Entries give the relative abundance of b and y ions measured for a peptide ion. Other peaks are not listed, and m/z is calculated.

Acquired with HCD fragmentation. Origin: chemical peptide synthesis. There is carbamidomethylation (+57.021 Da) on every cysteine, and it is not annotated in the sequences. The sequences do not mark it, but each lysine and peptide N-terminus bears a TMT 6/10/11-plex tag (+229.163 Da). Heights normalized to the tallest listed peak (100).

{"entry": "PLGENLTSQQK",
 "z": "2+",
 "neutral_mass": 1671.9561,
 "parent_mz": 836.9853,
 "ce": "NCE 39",
 "mz": [327.2230, 376.2757, 440.3070, 497.3285, 504.3343, 626.3711, 632.3929, 719.4249, 740.4140, 820.4726, 853.4981, 933.5566, 954.5458, 1041.5778, 1047.5996, 1169.6364, 1233.6637],
 "rel_int": [9, 90, 68, 45, 61, 72, 33, 58, 100, 52, 54, 24, 29, 7, 17, 16, 13],
 "ann": ["b1", "y1", "b2", "b3", "y2", "b4", "y3", "y4", "b5", "y5", "b6", "y6", "b7", "b8", "y7", "b9", "y9"]}

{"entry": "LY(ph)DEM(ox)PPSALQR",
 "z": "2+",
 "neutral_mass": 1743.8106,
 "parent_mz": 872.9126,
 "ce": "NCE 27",
 "mz": [175.1190, 303.1775, 343.2543, 416.2616, 487.2987, 574.3307, 586.2839, 671.3835, 701.3109, 768.4363, 830.3535, 915.4717, 977.3889, 1044.5143, 1159.5413, 1329.5636, 1402.5708, 1442.6476, 1570.7062],
 "rel_int": [37, 15, 25, 14, 13, 3, 8, 6, 89, 100, 36, 17, 60, 39, 3, 3, 8, 6, 9],
 "ann": ["y1", "y2", "b1", "y3", "y4", "y5", "b2", "y6", "b3", "y7", "b4", "y8", "b5", "y9", "y10", "b9", "y11", "b10", "b11"]}

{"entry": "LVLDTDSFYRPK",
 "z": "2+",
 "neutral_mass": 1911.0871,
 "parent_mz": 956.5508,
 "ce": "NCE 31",
 "mz": [343.2543, 376.2757, 442.3227, 473.3285, 513.8004, 555.4067, 621.8376, 629.4296, 670.4337, 720.3903, 735.8931, 771.4814, 785.4274, 792.4929, 886.5083, 939.5613, 973.5403, 1026.5934, 1120.6088, 1141.6204, 1242.6680, 1283.6721, 1357.6949, 1439.7732, 1470.7791, 1569.8474],
 "rel_int": [100, 17, 86, 49, 31, 43, 50, 10, 98, 33, 4, 8, 10, 9, 72, 13, 6, 87, 3, 11, 48, 4, 18, 6, 17, 13],
 "ann": ["b1", "y1", "b2", "y2", "y6(2+)", "b3", "y8(2+)", "y3", "b4", "b10(2+)", "y10(2+)", "b5", "y11(2+)", "y4", "b6", "y5", "b7", "y6", "b8", "y7", "y8", "b9", "y9", "b10", "y10", "y11"]}

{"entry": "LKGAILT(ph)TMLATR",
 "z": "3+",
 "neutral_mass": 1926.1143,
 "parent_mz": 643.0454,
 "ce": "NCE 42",
 "mz": [175.1190, 276.1666, 343.2543, 347.2037, 350.7597, 379.2704, 414.7890, 460.2878, 471.3311, 527.8730, 591.3283, 692.3760, 700.5121, 757.5336, 828.5707, 941.6548, 1054.7389],
 "rel_int": [61, 10, 27, 13, 12, 19, 100, 16, 67, 33, 11, 25, 2, 4, 11, 6, 2],
 "ann": ["y1", "y2", "b1", "y3", "b2(2+)", "b3(2+)", "b4(2+)", "y4", "b5(2+)", "b6(2+)", "y5", "y6", "b2", "b3", "b4", "b5", "b6"]}

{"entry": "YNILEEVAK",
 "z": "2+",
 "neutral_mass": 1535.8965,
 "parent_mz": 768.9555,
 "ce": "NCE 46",
 "mz": [376.2757, 393.2336, 447.3128, 507.2765, 546.3813, 620.3605, 675.4238, 733.4446, 804.4664, 862.4872, 917.5505, 991.5298, 1090.5981],
 "rel_int": [30, 48, 28, 100, 13, 35, 8, 19, 6, 21, 5, 12, 2],
 "ann": ["y1", "b1", "y2", "b2", "y3", "b3", "y4", "b4", "y5", "b5", "y6", "b6", "b7"]}

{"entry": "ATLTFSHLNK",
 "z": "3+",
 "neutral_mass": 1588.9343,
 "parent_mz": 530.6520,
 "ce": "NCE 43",
 "mz": [301.2073, 370.7345, 376.2757, 402.2550, 414.2505, 490.3187, 494.2767, 515.3391, 603.4027, 616.3867, 740.4617, 763.4551, 827.4937, 850.4872, 987.5461],
 "rel_int": [22, 11, 43, 45, 2, 100, 3, 50, 60, 66, 7, 25, 4, 28, 1],
 "ann": ["b1", "y4(2+)", "y1", "b2", "y5(2+)", "y2", "b7(2+)", "b3", "y3", "b4", "y4", "b5", "y5", "b6", "b7"]}

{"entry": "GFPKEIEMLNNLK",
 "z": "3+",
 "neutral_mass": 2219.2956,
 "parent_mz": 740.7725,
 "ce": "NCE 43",
 "mz": [287.1917, 376.2757, 434.2601, 444.7890, 489.3598, 509.3103, 531.3129, 565.8524, 603.4027, 630.3737, 695.8939, 717.4457, 752.4359, 809.4574, 830.5297, 866.4788, 888.5707, 894.0287, 923.0209, 961.5702, 967.5629, 1017.6133, 1090.6128, 1130.6974, 1203.6969, 1259.7400, 1332.7395, 1390.7805],
 "rel_int": [45, 78, 53, 12, 29, 66, 2, 27, 22, 100, 36, 30, 9, 17, 15, 11, 2, 10, 2, 13, 2, 8, 8, 3, 4, 7, 2, 2],
 "ann": ["b1", "y1", "b2", "b4(2+)", "y2", "b5(2+)", "b3", "b6(2+)", "y3", "b7(2+)", "b8(2+)", "y4", "b9(2+)", "b10(2+)", "y5", "b11(2+)", "b4", "y11(2+)", "b12(2+)", "y6", "y12(2+)", "b5", "y7", "b6", "y8", "b7", "y9", "b8"]}

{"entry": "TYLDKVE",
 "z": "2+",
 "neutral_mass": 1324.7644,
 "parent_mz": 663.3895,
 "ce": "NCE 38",
 "mz": [331.2179, 494.2812, 540.3287, 589.8629, 604.3867, 607.3653, 719.4137, 722.3922, 832.4977, 995.5611],
 "rel_int": [60, 41, 47, 31, 100, 27, 26, 89, 20, 25],
 "ann": ["b1", "b2", "b5(2+)", "b6(2+)", "y3", "b3", "y4", "b4", "y5", "y6"]}